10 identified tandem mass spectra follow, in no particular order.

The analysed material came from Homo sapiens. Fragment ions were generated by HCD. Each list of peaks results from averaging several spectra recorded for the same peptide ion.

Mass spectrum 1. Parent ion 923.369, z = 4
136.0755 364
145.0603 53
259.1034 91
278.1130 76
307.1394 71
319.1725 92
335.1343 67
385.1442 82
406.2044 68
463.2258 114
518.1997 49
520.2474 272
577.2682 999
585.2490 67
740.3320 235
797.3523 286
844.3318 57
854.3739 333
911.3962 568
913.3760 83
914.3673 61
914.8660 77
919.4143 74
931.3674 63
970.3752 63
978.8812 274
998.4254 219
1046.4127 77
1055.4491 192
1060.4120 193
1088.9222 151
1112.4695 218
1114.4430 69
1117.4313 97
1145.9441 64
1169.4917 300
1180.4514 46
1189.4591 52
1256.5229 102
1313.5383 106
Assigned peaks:
136.0755	immonium Y
145.0603	internal GS
259.1034	internal GGGS
278.1130	b3
307.1394	a4
319.1725	y3
335.1343	b4
406.2044	y4
463.2258	y5
518.1997	b7-H2O
520.2474	y6
577.2682	y7
585.2490	y15²⁺
740.3320	y8
797.3523	y9
844.3318	b11
854.3739	y10
911.3962	y11
931.3674	b12
970.3752	b13-H2O
978.8812	b26²⁺
998.4254	y12
1055.4491	y13
1060.4120	b27²⁺
1088.9222	b28²⁺
1112.4695	y14
1117.4313	b29²⁺
1145.9441	b30²⁺
1169.4917	y15
1180.4514	b31-H2O²⁺
1189.4591	b16
1256.5229	y16
1313.5383	y17
Best match: GGYGGGSGGGHSGGSGGGHSGGSGGNYGGGSGSGGGSGGGYGGGSGSR
Chance of being right: 99%
Formula: C141H204N56O63 | Share of listed intensity explained: 92% | Bond coverage: 25 of 47 | Protein match: Keratin, type I cytoskeletal 9 (KRT9, P35527) | Taxon: Homo sapiens | Order not fixed by the main ion series: G1-Y3, G5-H11, G13-G16, G17-N26, G46-R48

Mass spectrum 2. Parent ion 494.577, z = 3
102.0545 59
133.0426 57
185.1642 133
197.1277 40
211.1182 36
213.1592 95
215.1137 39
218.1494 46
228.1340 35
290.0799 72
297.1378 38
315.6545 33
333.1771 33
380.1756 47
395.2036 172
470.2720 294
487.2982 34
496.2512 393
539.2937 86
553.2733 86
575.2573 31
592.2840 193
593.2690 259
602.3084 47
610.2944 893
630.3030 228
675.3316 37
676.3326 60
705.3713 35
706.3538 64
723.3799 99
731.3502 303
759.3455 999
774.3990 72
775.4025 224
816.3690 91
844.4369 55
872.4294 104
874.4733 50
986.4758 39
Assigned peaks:
102.0545	immonium E
133.0426	immonium C(cam)
211.1182	b2-NH3
215.1137	y2-NH3
228.1340	internal IN
290.0799	internal EC[Carbamidomethyl]
297.1378	y5-NH3²⁺
315.6545	b5²⁺
380.1756	b6²⁺
395.2036	y3
470.2720	b4
496.2512	y4
592.2840	y5-H2O
593.2690	y5-NH3
602.3084	a5
610.2944	y5
630.3030	b5
705.3713	y6-H2O
706.3538	y6-NH3
723.3799	y6
731.3502	a6
759.3455	b6
844.4369	a7
872.4294	b7
986.4758	b8
Best match: ARLEC[Carbamidomethyl]EINTYRG
Chance of being right: 99%
Formula: C61H100N20O21S | Share of listed intensity explained: 80% | Bond coverage: 6 of 11 | Protein match: Keratin, type I cuticular Ha5 (KRT35, Q92764) | Taxon: Homo sapiens | Order not fixed by the main ion series: A1-E4, Y10-G12

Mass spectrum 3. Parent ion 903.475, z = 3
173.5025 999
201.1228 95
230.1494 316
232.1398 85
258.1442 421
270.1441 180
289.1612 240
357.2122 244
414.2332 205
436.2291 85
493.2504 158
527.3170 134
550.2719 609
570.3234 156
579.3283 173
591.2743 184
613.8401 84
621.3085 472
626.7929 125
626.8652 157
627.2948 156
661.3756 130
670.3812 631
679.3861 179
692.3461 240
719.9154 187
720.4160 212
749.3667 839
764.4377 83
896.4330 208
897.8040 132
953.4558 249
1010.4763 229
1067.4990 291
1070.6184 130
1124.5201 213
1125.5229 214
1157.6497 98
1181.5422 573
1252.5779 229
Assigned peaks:
201.1228	b2
230.1494	internal TK
232.1398	y2
258.1442	internal SVA
289.1612	y3
357.2122	b4
493.2504	y5
527.3170	b6
550.2719	y6
591.2743	y15²⁺
749.3667	y9
764.4377	b17²⁺
896.4330	y22-NH3²⁺
897.8040	p-NH3³⁺
953.4558	y11
1010.4763	y12
1067.4990	y13
1124.5201	y14
1125.5229	y14 M+1
1181.5422	y15
Best match: SLVGLGGTKSISISVAGGGGGFGAAGGFGGRG
Chance of being right: 85%
Formula: C117H190N36O38 | Share of listed intensity explained: 53% | Bond coverage: 13 of 31 | Protein match: Keratin, type II cytoskeletal 2 epidermal (KRT2, P35908) | Taxon: Homo sapiens | Order not fixed by the main ion series: S1-L2, V3-G4, L5-G6, G7-G17, F22-G23, A24-G26, F28-G29, R31-G32

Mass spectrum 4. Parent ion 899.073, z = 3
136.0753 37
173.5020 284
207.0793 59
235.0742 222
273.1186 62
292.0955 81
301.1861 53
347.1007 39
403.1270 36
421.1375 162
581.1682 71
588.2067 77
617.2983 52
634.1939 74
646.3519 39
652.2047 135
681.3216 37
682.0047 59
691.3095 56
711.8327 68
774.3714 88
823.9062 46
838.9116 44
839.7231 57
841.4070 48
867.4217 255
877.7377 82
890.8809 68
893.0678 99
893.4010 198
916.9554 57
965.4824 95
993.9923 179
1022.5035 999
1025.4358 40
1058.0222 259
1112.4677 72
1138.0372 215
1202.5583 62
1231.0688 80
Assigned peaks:
207.0793	a2
235.0742	b2
292.0955	b3
347.1007	internal GEC[Carbamidomethyl]
403.1270	b4-H2O
421.1375	b4
581.1682	b5
588.2067	b6-CH4SO
634.1939	b6-H2O
652.2047	b6
681.3216	y15²⁺
774.3714	y17²⁺
823.9062	y18²⁺
867.4217	y19²⁺
877.7377	p-CH4SO³⁺
893.0678	p-H2O³⁺
893.4010	p-NH3³⁺
916.9554	y20²⁺
1022.5035	y22²⁺
1058.0222	y23²⁺
1138.0372	y24²⁺
1202.5583	y25²⁺
1231.0688	y26²⁺
Best match: M[Oxidation]SGEC[Carbamidomethyl]APNVSVSVSTSHTTISGGGSRGG
Chance of being right: 90%
Formula: C105H175N35O44S2 | Share of listed intensity explained: 72% | Bond coverage: 10 of 27 | Protein match: Keratin, type II cytoskeletal 1 (KRT1, P04264) | Taxon: Homo sapiens | Order not fixed by the main ion series: M1-S2, P7-N8, S12-V13, S14-G28

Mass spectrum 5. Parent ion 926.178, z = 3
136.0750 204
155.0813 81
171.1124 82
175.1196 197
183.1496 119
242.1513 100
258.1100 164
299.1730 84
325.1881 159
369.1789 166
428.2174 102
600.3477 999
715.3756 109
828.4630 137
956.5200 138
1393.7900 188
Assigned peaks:
171.1124	b2
175.1196	y1
242.1513	internal IQ
258.1100	internal QE
299.1730	b3
325.1881	internal PLN
428.2174	b4
600.3477	y5
715.3756	y6
828.4630	y7
956.5200	y8
1393.7900	y12
Best match: GIQEVTVNQSLLTPLNLQIDPSIQR
Chance of being right: 90%
Formula: C121H206N34O40 | Share of listed intensity explained: 81% | Bond coverage: 9 of 24 | Protein match: Keratin, type II cytoskeletal 5 (KRT5, P13647) | Taxon: Homo sapiens | Order not fixed by the main ion series: G1-I2, V5-T13, P14-L17, P21-Q24

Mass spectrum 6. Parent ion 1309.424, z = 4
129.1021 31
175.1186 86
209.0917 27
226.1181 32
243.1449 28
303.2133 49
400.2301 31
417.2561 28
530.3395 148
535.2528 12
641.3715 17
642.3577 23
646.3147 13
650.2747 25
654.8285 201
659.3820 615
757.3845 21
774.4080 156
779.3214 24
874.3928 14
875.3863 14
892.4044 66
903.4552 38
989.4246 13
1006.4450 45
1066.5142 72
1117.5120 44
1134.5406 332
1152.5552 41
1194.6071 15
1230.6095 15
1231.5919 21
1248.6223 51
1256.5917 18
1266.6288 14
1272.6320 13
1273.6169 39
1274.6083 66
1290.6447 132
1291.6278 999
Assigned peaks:
175.1186	y1
243.1449	internal KN
303.2133	y2
400.2301	y3-NH3
417.2561	y3
530.3395	y4
535.2528	internal NKYE
641.3715	y5-H2O
642.3577	y5-NH3
646.3147	y10-NH3²⁺
654.8285	y10²⁺
659.3820	y5
757.3845	y6-NH3
774.4080	y6
903.4552	y7
1066.5142	y8
1194.6071	y9
1290.6447	y10-H2O
1291.6278	y10-NH3
Best match: INNLRRQLDSIVGERGRLDSELRNM[Oxidation]QDLVEDFKNKYEDEINKR
Chance of being right: 90%
Formula: C220H365N71O75S | Share of listed intensity explained: 74% | Bond coverage: 10 of 42 | Protein match: Keratin, type II cytoskeletal 5 (KRT5, P13647) | Taxon: Homo sapiens | Order not fixed by the main ion series: I1-K33

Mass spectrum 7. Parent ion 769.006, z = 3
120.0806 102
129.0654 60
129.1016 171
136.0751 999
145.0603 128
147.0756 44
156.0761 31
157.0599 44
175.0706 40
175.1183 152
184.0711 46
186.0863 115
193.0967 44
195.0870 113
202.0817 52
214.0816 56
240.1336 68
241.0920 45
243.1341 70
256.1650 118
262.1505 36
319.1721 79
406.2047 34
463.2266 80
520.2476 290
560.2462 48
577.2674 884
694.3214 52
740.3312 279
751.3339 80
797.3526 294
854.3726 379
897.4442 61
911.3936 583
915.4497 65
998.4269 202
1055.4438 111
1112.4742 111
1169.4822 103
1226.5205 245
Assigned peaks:
145.0603	internal GS
175.1183	y1
184.0711	internal GGS-H2O
202.0817	internal GGS
262.1505	y2
319.1721	y3
406.2047	y4
463.2266	y5
520.2476	y6
560.2462	y7-NH3
577.2674	y7
740.3312	y8
797.3526	y9
854.3726	y10
911.3936	y11
998.4269	y12
1055.4438	y13
1112.4742	y14
1169.4822	y15
1226.5205	y16
Best match: GRGSRGGSGGSYGGGGSGGGYGGGSGSR
Chance of being right: 99%
Formula: C88H137N37O37 | Share of listed intensity explained: 63% | Bond coverage: 16 of 27 | Protein match: Keratin, type I cytoskeletal 9 (KRT9, P35527) | Taxon: Homo sapiens | Order not fixed by the main ion series: G1-Y12

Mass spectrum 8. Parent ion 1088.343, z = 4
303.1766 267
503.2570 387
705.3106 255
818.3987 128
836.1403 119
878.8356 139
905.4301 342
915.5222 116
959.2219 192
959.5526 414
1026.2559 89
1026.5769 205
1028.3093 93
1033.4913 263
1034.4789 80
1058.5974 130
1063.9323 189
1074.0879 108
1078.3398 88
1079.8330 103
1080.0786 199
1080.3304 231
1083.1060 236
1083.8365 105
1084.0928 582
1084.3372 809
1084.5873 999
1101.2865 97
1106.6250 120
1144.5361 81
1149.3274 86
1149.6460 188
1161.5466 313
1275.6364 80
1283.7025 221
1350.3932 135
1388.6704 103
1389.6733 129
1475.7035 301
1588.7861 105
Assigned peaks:
303.1766	y2
503.2570	y4
705.3106	y6
818.3987	y7
836.1403	b21³⁺
878.8356	b22³⁺
905.4301	y8
959.2219	b24³⁺
959.5526	b24³⁺ M+1
1026.2559	b26³⁺
1026.5769	b26³⁺ M+1
1033.4913	y9
1034.4789	y9 M+1
1063.9323	b27³⁺
1074.0879	b18-H2O²⁺
1083.1060	b18²⁺
1083.8365	p-H2O⁴⁺
1084.0928	p-NH3⁴⁺
1084.3372	p-NH3⁴⁺ M+1
1084.5873	p-NH3⁴⁺ M+2
1106.6250	b28³⁺
1149.6460	b10-H2O
1161.5466	y10
1388.6704	y12
1389.6733	y12 M+1
1475.7035	y13
1588.7861	y14
Best match: IEISELNRVIQRLRSEIDNVKKQISNLQQSISDAEQR
Chance of being right: 90%
Formula: C183H317N59O63 | Share of listed intensity explained: 81% | Bond coverage: 14 of 36 | Protein match: Keratin, type II cytoskeletal 1 (KRT1, P04264) | Taxon: Homo sapiens | Order not fixed by the main ion series: I1-D18, N19-K21, S32-D33, A34-E35, Q36-R37

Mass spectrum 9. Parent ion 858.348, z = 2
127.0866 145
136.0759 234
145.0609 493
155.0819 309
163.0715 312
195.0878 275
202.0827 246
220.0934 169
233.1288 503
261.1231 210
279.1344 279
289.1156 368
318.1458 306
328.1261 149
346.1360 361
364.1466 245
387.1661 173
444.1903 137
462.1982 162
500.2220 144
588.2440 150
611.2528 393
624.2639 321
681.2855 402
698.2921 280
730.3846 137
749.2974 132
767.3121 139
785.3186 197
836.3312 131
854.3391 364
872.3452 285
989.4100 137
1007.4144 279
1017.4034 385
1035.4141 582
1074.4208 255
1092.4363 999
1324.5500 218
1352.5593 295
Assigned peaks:
127.0866	internal GP-CO
136.0759	immonium Y
145.0609	y2-H2O
155.0819	internal GP
163.0715	y2
195.0878	b2
202.0827	y3-H2O
220.0934	y3
233.1288	internal PY-CO
261.1231	internal PY
289.1156	y4-H2O
318.1458	internal YGP
346.1360	y5-H2O
364.1466	y5
462.1982	internal PYGSG
611.2528	b7
624.2639	y7
681.2855	y8
698.2921	b8
767.3121	b9-H2O
785.3186	b9
854.3391	b10-H2O
872.3452	b10
1007.4144	a11
1017.4034	b11-H2O
1035.4141	b11
1074.4208	b12-H2O
1092.4363	b12
1324.5500	a14
1352.5593	b14
Best match: HGSGSGQSSSYGPYGSGSG
Chance of being right: 99%
Formula: C69H98N22O30 | Share of listed intensity explained: 86% | Bond coverage: 10 of 18 | Protein match: Hornerin (HRNR, Q86YZ3) | Taxon: Homo sapiens | Order not fixed by the main ion series: H1-G2, S3-Q7, P13-Y14, G15-S16, S18-G19

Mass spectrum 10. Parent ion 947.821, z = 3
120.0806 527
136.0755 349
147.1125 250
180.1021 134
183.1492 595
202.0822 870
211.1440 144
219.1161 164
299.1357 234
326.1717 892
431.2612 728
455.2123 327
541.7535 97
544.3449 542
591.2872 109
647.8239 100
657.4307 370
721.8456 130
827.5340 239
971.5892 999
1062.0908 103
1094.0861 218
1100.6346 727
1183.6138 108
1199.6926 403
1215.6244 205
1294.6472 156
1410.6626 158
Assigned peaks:
147.1125	y1
183.1492	internal PL-CO
202.0822	b2
211.1440	internal PL
299.1357	b3
326.1717	internal PLD
431.2612	y4
455.2123	internal PLDE
544.3449	y5
657.4307	y6
827.5340	y8
971.5892	y10
1100.6346	y11
1183.6138	y22-CH4SO²⁺
1199.6926	y12
1215.6244	y22²⁺
Best match: SNPLDEPVRDC[Carbamidomethyl]VLM[Oxidation]VEGSGLLLGNLK
Chance of being right: 90%
Formula: C121H205N33O41S2 | Share of listed intensity explained: 77% | Bond coverage: 11 of 25 | Protein match: Protein-glutamine gamma-glutamyltransferase E (TGM3, Q08188) | Taxon: Homo sapiens | Order not fixed by the main ion series: S1-N2, D5-M14, G17-S18, G19-L20, G23-L25